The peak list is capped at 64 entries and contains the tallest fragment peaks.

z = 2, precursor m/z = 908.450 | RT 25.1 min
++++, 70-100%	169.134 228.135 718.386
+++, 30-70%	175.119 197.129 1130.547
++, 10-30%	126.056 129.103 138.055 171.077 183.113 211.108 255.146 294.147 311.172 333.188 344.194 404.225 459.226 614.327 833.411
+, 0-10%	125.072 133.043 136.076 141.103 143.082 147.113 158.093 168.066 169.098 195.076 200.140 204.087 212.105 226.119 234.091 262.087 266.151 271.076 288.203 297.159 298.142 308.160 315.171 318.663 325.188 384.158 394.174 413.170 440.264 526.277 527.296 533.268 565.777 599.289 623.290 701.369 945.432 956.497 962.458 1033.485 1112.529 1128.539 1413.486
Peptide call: INPVFDPAEDGKEASAR 99%
Modified residues: none | Calculated mass: 1814.8799 Da | Backbone bonds with an ion: 12 of 16 | From protein: Solute carrier family 12 member 3 (SLC12A3, P55017) | Taxon: Homo sapiens | Observed mass: 1814.885 Da | Residues whose order the peaks leave open: I1-N2, V4-F5, G11-K12, S15-A16
Peak labels: int PV-CO (169.134) | y7 (718.386) | b2 (228.135) | int PV (197.129) | y11 (1130.547) | y1 (175.119) | y4 (404.225) | int PVFD (459.226) | int NPV (311.172) | int PVF (344.194) | y8 (833.411) | b2-NH3 (211.108) | y3 (333.188) | int PA (169.098) | y11^2+ (565.777) | int PA-CO (141.103) | y5 (533.268) | y11-H2O (1112.529) | int DPAE (413.170) | y10 (1033.485) | b3 (325.188) | int NP (212.105) | y1-NH3 (158.093) | y9 (962.458) | int PAE (298.142) | b3-NH3 (308.160) | y9-NH3 (945.432) | a2 (200.140) | y12^2+ (623.290)

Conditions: Material from Homo sapiens was analysed. Sample details: material: urinary exosomes. Peptides were fragmented with HCD.